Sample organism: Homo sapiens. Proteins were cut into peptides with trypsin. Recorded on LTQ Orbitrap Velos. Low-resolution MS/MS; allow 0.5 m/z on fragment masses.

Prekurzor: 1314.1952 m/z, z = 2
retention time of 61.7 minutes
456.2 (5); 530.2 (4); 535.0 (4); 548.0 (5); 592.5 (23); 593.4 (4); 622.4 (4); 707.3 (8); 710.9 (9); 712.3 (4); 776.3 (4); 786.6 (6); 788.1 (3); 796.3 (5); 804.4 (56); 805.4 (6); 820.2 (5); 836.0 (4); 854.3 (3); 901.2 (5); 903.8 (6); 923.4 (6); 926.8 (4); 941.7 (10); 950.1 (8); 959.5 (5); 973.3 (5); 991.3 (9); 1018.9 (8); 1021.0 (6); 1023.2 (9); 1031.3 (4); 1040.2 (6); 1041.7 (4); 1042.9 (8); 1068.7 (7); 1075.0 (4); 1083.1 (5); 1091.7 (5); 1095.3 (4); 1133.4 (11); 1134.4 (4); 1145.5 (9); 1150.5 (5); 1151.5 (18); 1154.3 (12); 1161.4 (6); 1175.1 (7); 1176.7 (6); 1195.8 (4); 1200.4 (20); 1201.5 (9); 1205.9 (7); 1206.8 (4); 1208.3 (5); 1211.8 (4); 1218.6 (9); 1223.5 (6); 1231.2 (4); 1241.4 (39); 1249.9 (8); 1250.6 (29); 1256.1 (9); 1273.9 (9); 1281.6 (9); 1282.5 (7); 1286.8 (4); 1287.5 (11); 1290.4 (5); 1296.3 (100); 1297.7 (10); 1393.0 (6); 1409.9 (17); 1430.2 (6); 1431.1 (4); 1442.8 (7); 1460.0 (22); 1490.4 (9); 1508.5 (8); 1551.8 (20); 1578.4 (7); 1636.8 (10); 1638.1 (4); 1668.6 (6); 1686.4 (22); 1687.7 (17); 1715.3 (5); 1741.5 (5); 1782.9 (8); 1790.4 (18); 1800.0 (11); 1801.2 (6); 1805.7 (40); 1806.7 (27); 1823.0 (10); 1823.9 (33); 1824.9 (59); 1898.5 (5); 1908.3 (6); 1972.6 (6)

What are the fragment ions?
592.5: y6
593.4: y6 M+1
707.3: y7
804.4: y8
805.4: y8 M+1
923.4: y9-H2O
950.1: y17(2+)
973.3: b8-H2O
991.3: b8
1091.7: a9
1150.5: y11-H2O
1151.5: y11-NH3
1154.3: b20(2+)
1218.6: b10
1241.4: b22(2+)
1249.9: y22(2+)
1296.3: y12
1409.9: y13
1442.8: b12-NH3
1460.0: b12
1636.8: y15
1800.0: y16
1801.2: y16 M+1
1823.9: b15

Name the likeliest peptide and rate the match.
ESYSVYVYKVLKQVHPDTGISSK (confident)

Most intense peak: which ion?
The peak at m/z 1296.3 is the ion y12, which here means the last 12 residues (KQVHPDTGISSK), charge 1+.

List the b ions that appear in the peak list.
b8, b10, b12, b15, b20 and b22.

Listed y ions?
y6, y7, y8, y12, y13, y15, y16, y17 and y22.

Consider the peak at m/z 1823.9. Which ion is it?
Identity of m/z 1823.9: b15 - the first 15 residues (ESYSVYVYKVLKQVH), charge 1+.